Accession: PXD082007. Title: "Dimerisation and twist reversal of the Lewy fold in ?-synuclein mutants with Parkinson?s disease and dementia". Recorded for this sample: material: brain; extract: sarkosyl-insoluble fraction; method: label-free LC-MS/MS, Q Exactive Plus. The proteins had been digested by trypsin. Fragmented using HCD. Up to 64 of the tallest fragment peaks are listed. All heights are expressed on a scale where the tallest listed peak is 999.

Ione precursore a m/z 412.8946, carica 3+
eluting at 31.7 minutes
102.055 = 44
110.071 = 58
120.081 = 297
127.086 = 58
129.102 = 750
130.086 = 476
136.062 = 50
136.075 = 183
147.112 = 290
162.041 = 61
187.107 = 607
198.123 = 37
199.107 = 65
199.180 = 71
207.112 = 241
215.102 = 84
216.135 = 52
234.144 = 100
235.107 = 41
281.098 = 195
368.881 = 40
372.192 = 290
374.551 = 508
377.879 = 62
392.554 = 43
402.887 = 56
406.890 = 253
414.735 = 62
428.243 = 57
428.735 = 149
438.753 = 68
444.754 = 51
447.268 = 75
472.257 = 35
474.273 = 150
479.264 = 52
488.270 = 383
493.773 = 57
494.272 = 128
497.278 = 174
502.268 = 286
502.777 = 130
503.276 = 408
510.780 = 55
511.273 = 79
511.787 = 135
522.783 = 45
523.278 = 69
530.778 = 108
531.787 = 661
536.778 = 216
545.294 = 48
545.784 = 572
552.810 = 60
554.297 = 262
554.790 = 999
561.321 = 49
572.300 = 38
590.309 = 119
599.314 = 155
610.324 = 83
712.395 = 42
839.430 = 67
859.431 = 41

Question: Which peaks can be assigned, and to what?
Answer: y1 at 147.11, y2 at 234.14, y7 2+ at 447.27, y8 2+ at 511.79, y9 2+ at 561.32, y9 3+ at 374.55, b2 at 215.10, b6 2+ at 372.19, b7 2+ at 428.74, b8 2+ at 502.27, b9 2+ at 545.78, y1-H2O at 129.10, y1-NH3 at 130.09, y2-H2O at 216.14, y7-NH3 2+ at 438.75, y8-NH3 2+ at 503.28, y9-NH3 2+ at 552.81, b7-NH3 at 839.43, b9-H2O 2+ at 536.78, a2 at 187.11, precursor-H2O 3+ at 406.89, int(FS-CO) at 207.11, int(FS) at 235.11, immonium E at 102.06, immonium F at 120.08

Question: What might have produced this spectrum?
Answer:
* DVERSRIFSK (99%)